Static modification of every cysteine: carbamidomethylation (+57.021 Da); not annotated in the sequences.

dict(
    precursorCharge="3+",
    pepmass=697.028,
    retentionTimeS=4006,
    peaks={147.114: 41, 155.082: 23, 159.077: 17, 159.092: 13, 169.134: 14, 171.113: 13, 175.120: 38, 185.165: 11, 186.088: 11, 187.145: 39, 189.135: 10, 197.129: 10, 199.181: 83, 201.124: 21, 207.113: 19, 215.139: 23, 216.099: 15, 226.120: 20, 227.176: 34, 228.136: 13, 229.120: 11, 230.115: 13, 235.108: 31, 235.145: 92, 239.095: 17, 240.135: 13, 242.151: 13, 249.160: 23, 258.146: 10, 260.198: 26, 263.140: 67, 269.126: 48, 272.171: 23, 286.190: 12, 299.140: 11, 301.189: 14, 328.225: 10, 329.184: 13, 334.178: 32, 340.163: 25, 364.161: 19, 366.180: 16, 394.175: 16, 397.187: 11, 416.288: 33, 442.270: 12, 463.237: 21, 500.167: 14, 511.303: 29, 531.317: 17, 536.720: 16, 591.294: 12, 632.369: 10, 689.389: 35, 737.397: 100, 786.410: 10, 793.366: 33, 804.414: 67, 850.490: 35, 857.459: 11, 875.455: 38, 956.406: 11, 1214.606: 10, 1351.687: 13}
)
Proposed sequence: VYAYIQGDDTILPEHVQK
Estimated confidence: highly likely, 90%
Lower-ranked matches: none found
Modified residues: none | Elemental formula: C95H145N23O30 | Calculated mass: 2088.0528 Da | Explained intensity: 30% | Taxon: Kuenenia stuttgartiensis | Order not fixed by the main ion series: V1-Y2, Y4-Q6, G7-I11, P13-E14, H15-Q17
Interpreted peaks: [(147.11, "y1"), (511.30, "y4"), (737.40, "y6"), (850.49, "y7"), (1351.69, "y12"), (263.14, "b2"), (334.18, "b3"), (258.15, "y2-NH3"), (235.15, "a2"), (328.23, "internal TIL"), (364.16, "internal PEH"), (366.18, "internal EHV"), (591.29, "internal PEHVQ")]

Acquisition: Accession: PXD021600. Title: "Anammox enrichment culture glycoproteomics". The study covers Candidatus Kuenenia stuttgartensis and Candidatus Brocadia sapporoensis. Sample conditions: material: enrichment culture biomass. The peptides result from digestion with trypsin. Acquired on Q Exactive with HCD.